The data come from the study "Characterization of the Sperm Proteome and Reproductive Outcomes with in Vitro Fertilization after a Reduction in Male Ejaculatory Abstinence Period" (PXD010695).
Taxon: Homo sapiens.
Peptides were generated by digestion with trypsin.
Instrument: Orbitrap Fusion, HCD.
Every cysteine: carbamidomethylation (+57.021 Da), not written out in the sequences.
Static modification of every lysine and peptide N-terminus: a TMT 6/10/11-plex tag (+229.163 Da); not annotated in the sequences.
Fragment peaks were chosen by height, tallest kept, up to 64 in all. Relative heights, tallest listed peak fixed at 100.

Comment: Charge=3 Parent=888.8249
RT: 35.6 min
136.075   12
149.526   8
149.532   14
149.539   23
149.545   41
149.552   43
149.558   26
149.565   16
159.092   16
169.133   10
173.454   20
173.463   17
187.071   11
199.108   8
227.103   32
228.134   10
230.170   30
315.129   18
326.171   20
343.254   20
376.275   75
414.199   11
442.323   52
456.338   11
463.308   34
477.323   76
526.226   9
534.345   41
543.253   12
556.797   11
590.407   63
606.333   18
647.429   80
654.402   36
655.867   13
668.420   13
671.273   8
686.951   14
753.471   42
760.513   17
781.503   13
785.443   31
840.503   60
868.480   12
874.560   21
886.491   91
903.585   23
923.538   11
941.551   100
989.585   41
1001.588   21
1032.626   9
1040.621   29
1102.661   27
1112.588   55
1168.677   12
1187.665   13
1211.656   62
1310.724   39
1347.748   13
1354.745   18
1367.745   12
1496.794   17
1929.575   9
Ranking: {"LVPN(+0.98)MTPEVVGEQVTSYLTK": "98%"}
Modifications: deamidation on N4; Chemical formula: C114[13C]8H200N24[15N]2O37S; Calculated monoisotopic mass: 2663.4498 Da; Precursor error: +1.2 ppm; Bonds covered: 17 of 19; Protein's organism: Homo sapiens; Precursor neutral mass: 2663.453 Da; Stretches of unproven order: P3-N4, P7-E8
Peak identities:
- 136.075: Y immonium
- 187.071: int GE
- 199.108: int TP
- 227.103: int PE
- 228.134: int QV
- 230.170: tag ion
- 315.129: int GEQ
- 326.171: int PEV
- 343.254: b1
- 376.275: y1
- 414.199: int VGEQ
- 442.323: b2
- 477.323: y2
- 590.407: y3
- 654.402: b4
- 671.273: int PN(+0.98)MTPE
- 753.471: y4
- 785.443: b5
- 840.503: y5
- 868.480: b6-18
- 886.491: b6
- 923.538: y6-18
- 941.551: y6
- 1040.621: y7
- 1112.588: b8
- 1168.677: y8
- 1211.656: b9
- 1310.724: b10
- 1354.745: y10
- 1367.745: b11
- 1496.794: b12